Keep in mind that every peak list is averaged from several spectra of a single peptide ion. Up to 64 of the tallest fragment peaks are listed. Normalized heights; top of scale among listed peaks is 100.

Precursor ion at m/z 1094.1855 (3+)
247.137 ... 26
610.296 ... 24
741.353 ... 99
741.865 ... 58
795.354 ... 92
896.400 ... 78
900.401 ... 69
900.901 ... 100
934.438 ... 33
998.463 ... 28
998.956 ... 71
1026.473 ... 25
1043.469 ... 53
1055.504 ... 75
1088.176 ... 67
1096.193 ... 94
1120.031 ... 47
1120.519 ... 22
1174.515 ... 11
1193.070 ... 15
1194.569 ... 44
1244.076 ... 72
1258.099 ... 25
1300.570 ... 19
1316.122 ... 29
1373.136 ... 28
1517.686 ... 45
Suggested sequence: FVSTTDDYEELLKEEPVIEFTGEETFGR (0.90)
PTMs: none; Elemental formula: C147H218N32O53; Monoisotopic mass: 3279.5347 Da; Intensity explained: 60%; Bonds covered: 9 of 27; Order not fixed by the main ion series: F1-V2, S3-T5, Y8-L12, K13-E15, P16-V17, I18-E19, G22-R28
Peak assignments: 795.354 [y7], 896.400 [y8], 1043.469 [y9], 741.353 [y13²⁺], 934.438 [y16²⁺], 1258.099 [y21²⁺], 1373.136 [y23²⁺], 1517.686 [y26²⁺], 247.137 [b2], 900.401 [b15²⁺], 998.463 [b17²⁺], 1193.070 [b20²⁺], 1088.176 [prec-H2O³⁺], 741.865 [y13²⁺ M+1], 900.901 [b15²⁺ M+1]

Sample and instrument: This one is from Zea mays. Precursor fragmentation: CID.